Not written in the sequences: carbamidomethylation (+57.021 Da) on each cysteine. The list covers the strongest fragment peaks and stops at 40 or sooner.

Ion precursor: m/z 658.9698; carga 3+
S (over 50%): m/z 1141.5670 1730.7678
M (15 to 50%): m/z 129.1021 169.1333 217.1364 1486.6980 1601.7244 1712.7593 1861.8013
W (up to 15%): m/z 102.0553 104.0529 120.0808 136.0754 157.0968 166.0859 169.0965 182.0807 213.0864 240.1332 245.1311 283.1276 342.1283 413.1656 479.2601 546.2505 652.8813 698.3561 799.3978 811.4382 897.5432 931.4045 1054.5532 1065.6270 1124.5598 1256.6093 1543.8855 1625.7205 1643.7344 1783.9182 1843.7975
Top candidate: LMEDTEDWRPRPGTGQS (firm)
Elemental formula: C82H127N25O30S
Source protein: PDZ and LIM domain protein 7 (Pdlim7, Q3TJD7)
Position in protein: 148-164
Species: Mus musculus
Stretches of unproven order: T5-E6, D7-R9, P10-R11, P12-S17
Peak annotations:
| m/z | ion |
|---|---|
| 546.25 | y6 |
| 799.40 | y8 |
| 1256.61 | y11 |
| 1486.70 | y13 |
| 1601.72 | y14 |
| 1730.77 | y15 |
| 1861.80 | y16 |
| 931.40 | y16²⁺ |
| 245.13 | b2 |
| 1124.56 | y10-NH3 |
| 1712.76 | y15-H2O |
| 1843.80 | y16-H2O |
| 217.14 | a2 |
| 102.06 | imm(E) |
| 104.05 | imm(M) |

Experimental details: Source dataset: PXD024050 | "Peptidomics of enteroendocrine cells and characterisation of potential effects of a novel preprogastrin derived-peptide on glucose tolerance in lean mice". Species sampled: Mus musculus. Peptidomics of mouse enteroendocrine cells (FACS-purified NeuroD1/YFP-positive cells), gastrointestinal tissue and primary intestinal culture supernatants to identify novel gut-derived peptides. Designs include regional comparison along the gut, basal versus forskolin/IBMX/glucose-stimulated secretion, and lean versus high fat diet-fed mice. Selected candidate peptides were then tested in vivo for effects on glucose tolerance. FACS-sorted cells or tissue homogenised in 6 M guanidine HCl, 80% acetonitrile precipitation, HLB µElution SPE, reduction and alkylation; nano-flow LC-MS/MS on Q Exactive Plus, data-dependent acquisition, PEAKS identification. No protease digestion was performed before the peptides were measured.